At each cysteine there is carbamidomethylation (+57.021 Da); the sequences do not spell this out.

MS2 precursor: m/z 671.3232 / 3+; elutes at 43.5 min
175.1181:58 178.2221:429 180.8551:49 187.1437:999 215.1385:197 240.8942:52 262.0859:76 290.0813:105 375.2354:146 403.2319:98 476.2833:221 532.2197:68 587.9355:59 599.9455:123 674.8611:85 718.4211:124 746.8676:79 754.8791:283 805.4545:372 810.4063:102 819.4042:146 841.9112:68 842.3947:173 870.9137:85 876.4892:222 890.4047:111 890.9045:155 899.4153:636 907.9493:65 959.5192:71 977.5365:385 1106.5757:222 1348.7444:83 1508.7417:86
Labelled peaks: 175.1181 is y1, 375.2354 is y3, 476.2833 is y4, 718.4211 is y5, 805.4545 is y6, 403.2319 is y6++, 876.4892 is y7, 977.5365 is y8, 1106.5757 is y9, 674.8611 is y10++, 1508.7417 is y11, 754.8791 is y11++, 819.4042 is y12++, 899.4153 is y13++, 599.9455 is y13+++, 215.1385 is b2, 959.5192 is y8-H2O, 810.4063 is y12-H2O++, 890.4047 is y13-H2O++, 890.9045 is y13-NH3++, 187.1437 is a2, 262.0859 is int CE-CO, 290.0813 is int CE, 532.2197 is int ECK[GG]
Interpretation: TLCECK[GG]ETASK[GG]TLSR (highly likely)
Elemental formula: C79H138N26O31S2 | Monoisotopic mass: 2010.9463 Da | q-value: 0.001 | Protein's organism: Homo sapiens | Observed mass: 2010.948 Da | Residues whose order the peaks leave open: T1-L2, L13-S14

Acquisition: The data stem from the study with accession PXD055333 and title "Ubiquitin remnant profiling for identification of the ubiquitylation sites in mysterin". The sample was obtained from Homo sapiens. Digest: trypsin. Mass spectrometer Orbitrap Fusion Lumos, fragmentation HCD.